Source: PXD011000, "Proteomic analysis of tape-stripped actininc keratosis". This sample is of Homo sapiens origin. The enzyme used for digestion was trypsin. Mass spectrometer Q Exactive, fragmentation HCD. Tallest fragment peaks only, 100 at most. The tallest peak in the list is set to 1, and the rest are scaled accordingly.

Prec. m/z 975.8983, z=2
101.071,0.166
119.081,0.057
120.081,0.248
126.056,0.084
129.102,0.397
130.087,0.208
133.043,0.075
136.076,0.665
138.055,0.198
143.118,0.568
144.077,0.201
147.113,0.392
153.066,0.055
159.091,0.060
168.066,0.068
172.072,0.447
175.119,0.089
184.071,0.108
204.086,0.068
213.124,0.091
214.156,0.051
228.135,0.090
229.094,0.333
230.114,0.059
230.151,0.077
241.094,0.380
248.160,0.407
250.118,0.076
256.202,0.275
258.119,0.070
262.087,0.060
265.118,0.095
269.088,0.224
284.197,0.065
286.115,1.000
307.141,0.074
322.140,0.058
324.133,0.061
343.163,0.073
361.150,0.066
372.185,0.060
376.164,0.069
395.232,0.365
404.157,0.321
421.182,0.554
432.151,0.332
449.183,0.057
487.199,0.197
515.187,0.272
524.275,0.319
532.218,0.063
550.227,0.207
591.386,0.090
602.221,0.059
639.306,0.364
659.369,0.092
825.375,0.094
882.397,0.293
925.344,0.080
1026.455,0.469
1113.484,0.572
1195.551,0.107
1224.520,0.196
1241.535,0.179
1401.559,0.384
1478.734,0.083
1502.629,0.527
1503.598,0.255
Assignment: [+57.0215]-GGGGYTC[+57.0215]QSGSGWDEFTK (65%)
Precursor neutral mass: 1949.782 Da
Fragment matches: {"Imm-Q": 101.071, "Imm-F": 120.081, "y1-H2O": 129.102, "y1-NH3": 130.087, "Imm-C(cam)": 133.043, "Imm-Y": 136.076, "a2": 144.077, "y1": 147.113, "Imm-W": 159.091, "b2": 172.072, "b3": 229.094, "y2-H2O": 230.151, "y2": 248.160, "a4": 258.119, "int TC[+57.0215]": 262.087, "int YT": 265.118, "b4": 286.115, "int GYT": 322.140, "y3": 395.232, "a5": 421.182, "b5": 449.183, "y4": 524.275, "b6-H2O": 532.218, "b6": 550.227, "y5": 639.306, "y6": 825.375, "y7": 882.397, "b9": 925.344, "y9": 1026.455, "y10": 1113.484, "y11-NH3": 1224.520, "y11": 1241.535, "y12": 1401.559, "y13": 1502.629}